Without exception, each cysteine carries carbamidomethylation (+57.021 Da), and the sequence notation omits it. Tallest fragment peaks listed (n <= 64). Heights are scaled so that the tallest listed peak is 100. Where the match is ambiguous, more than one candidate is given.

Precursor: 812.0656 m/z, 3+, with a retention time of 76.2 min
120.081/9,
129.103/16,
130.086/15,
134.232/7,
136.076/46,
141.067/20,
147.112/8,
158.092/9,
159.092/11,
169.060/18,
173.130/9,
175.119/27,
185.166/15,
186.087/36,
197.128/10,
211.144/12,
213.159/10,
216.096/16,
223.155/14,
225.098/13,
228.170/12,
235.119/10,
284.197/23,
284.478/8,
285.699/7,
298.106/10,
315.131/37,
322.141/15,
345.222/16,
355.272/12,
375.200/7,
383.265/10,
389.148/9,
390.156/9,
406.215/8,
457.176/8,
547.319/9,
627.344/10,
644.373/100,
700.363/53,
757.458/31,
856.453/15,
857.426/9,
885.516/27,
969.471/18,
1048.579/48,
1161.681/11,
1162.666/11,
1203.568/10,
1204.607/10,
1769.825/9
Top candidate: ANELM[Oxidation]SHSYSHLYQLPTTGLR [very high, 99%]
Modifications: oxidation on M5 | Chemical formula: C106H164N30O34S | Precursor mass error: +0.1 ppm | Cleavages seen: 9 of 20 | Precursor neutral mass: 2433.175 Da | Residues whose order the peaks leave open: A1-N2, L4-L12, G19-L20
Labelled peaks:
- 136.08: immonium Y
- 158.09: a2
- 169.06: b2-NH3
- 175.12: y1
- 186.09: b2
- 211.14: int LP
- 225.10: int SH
- 298.11: b3-NH3
- 315.13: b3
- 345.22: y3
- 547.32: y5
- 627.34: y6-NH3
- 644.37: y6
- 757.46: y7
- 885.52: y8
- 1048.58: y9

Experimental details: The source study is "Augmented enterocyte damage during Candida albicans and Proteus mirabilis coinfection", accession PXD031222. The study covers Candida albicans and Proteus mirabilis HI4320. The sample: strain: HI4320; medium: KBM cell culture medium; treatment: none (unconditioned medium); time: 5 h. Digest: trypsin. Instrument for these spectra: Q Exactive HF.